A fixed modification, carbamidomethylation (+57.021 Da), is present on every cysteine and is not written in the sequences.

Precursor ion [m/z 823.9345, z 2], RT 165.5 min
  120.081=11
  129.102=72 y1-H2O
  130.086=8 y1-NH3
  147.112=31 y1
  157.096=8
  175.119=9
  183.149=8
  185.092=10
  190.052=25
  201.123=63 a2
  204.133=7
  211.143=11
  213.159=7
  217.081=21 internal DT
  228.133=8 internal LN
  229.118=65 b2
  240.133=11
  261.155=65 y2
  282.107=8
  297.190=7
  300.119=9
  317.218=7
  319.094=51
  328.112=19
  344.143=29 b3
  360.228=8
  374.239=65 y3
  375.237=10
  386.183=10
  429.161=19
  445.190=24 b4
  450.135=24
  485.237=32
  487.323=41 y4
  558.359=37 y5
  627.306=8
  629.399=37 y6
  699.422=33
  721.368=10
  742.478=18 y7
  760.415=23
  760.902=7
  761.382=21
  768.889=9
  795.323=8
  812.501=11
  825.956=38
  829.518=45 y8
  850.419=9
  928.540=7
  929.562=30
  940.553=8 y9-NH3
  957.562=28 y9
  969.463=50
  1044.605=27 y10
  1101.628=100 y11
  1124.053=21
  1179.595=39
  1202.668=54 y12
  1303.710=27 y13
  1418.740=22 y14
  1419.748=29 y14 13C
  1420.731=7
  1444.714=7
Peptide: VEDTTGSQSLAALLNK [very high]
Formula: C69H119N19O27 | Intensity explained: 59% | Backbone bonds with an ion: 14 of 15 | Protein match: DNA mismatch repair protein Msh2 (MSH2, P43246) | Species: Homo sapiens | Precursor neutral mass: 1645.854 Da | Stretches of unproven order: V1-E2

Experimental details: The sample material stems from Homo sapiens. The sample: strain: K562; treatment: none (nuclear proteome); extract: nuclear extract, FASP digest; method: label-free, SAX fractionation; fraction: SAX pH 8. For these spectra the fragmentation method was HCD.